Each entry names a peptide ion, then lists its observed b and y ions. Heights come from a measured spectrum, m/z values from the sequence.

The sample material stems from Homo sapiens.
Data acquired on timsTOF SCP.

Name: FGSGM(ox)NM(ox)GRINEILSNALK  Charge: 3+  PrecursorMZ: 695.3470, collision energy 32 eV
260.1969 61 y2
292.1292 46 b3
445.2769 38 y4
485.6971 60 b9^2
532.3090 21 y5
542.2391 100 b10^2
645.3930 43 y6
664.3882 48 y12^2
757.2643 60 b7
758.4771 31 y7
794.9274 26 y14^2
896.9559 54 y16^2
912.9220 55 b17^2
968.9826 31 y18^2
969.4641 70 b18^2
1001.5626 24 y9

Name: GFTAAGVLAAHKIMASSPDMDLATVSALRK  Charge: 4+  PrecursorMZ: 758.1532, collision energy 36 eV
303.2139 60 y2
306.1448 48 b3
377.1819 45 b4
387.7452 53 y7^2
416.2980 37 y3
448.2191 33 b5
487.3351 46 y4
505.2405 68 b6
537.3193 53 y10^2
574.3671 78 y5
602.8395 31 y11^2
604.3090 30 b7
619.3562 54 b13^2
660.3530 53 y12^2
673.4355 24 y6
708.8794 57 y13^2
717.3930 16 b8
720.3950 41 b15^2
752.3954 50 y14^2
774.4832 64 y7
788.4301 50 b9
795.9114 100 y15^2
807.4271 69 b17^2
831.4300 35 y16^2
845.5203 54 y8
859.4672 41 b10
896.9503 41 y17^2
913.4669 36 b19^2
953.4922 57 y18^2
958.6044 40 y9
1073.6313 33 y10
1157.1063 16 y22^2
1307.6538 8 b27^2

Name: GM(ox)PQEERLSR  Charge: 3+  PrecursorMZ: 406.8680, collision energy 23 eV
262.1510 34 y2
330.6930 25 y5^2
375.2350 15 y3
395.2143 32 y6^2
459.2436 36 y7^2
507.7700 100 y8^2
531.3362 18 y4

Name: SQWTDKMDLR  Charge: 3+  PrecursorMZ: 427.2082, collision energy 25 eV
267.6389 100 y4^2
288.2030 81 y2
331.6863 78 y5^2
403.2299 49 y3
439.7237 81 y7^2
532.7633 45 y8^2
534.2704 33 y4
662.3654 97 y5
777.3923 26 y6

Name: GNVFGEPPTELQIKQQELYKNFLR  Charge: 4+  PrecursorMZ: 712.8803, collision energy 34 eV
271.1401 45 b3
288.2030 82 y2
418.2085 34 b4
420.7400 61 y6^2
475.2299 40 b5
549.3143 35 y4
604.2725 52 b6
605.8326 87 y9^2
677.4093 45 y5
733.9094 50 y11^2
790.4514 100 y12^2
840.4727 57 y6
854.4807 90 y13^2
953.5567 57 y7
1026.0679 57 y16^2
1338.7164 36 y10

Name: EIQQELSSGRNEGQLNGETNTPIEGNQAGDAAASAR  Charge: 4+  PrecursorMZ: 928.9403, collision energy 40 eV
333.1881 72 y3
371.1925 10 b3
404.2252 72 y4
459.2254 80 y10^2
475.2623 53 y5
516.2469 68 y11^2
544.7576 56 y12^2
546.2994 58 y6
609.2789 54 y13^2
628.2937 44 b5
661.3264 22 y7
714.3473 62 y15^2
714.8393 55 b13^2
718.3478 100 y8
789.3849 21 y9
835.4106 66 b15^2
872.4164 28 y18^2
917.4435 60 y10
965.4485 61 y20^2
972.4633 36 b9
985.4641 74 b18^2
1088.5079 25 y12
1143.5333 29 b21^2